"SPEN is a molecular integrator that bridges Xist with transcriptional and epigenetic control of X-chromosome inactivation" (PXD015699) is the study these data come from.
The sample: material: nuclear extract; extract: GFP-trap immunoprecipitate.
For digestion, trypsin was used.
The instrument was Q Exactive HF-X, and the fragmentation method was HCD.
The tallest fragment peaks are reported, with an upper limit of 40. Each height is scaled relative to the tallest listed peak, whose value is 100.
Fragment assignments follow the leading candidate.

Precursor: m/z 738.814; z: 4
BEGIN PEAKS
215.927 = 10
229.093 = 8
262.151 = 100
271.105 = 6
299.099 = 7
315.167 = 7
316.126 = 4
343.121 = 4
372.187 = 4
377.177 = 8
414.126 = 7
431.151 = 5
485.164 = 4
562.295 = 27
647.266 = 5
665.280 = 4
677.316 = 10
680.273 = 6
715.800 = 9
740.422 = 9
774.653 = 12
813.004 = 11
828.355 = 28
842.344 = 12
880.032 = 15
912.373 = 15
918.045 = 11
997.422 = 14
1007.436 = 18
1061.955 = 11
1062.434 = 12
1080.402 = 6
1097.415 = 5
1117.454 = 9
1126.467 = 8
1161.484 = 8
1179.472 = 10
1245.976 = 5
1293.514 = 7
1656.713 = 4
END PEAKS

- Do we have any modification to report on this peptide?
  No modification to report.

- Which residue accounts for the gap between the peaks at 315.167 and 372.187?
  A gap of 57.020 fits glycine (G), residue mass 57.021.

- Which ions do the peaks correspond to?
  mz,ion
262.151,y2
377.177,y3
562.295,y5
677.316,y6
1007.436,y9
1179.472,y11
1293.514,y12
647.266,y12^2
715.800,y13^2
828.355,y15^2
997.422,y18^2
665.280,y18^3
1061.955,y19^2
1161.484,y21^2
774.653,y21^3
813.004,y22^3
880.032,y25^3
918.045,y26^3
315.167,b3
372.187,b4
1117.454,y20-NH3^2
229.093,int NGG
316.126,int NGGS

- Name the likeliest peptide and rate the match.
  SLNGGSDAQESNHPQHNGDSNEDGKDSR
Posterior probability: 0.99

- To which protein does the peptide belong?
  PC4 and SFRS1-interacting protein (Psip1, Q99JF8), residues 475 to 502.

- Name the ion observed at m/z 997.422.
  m/z 997.422 is assigned as y18^2, that is, the last 18 residues (SNHPQHNGDSNEDGKDSR), charge 2+.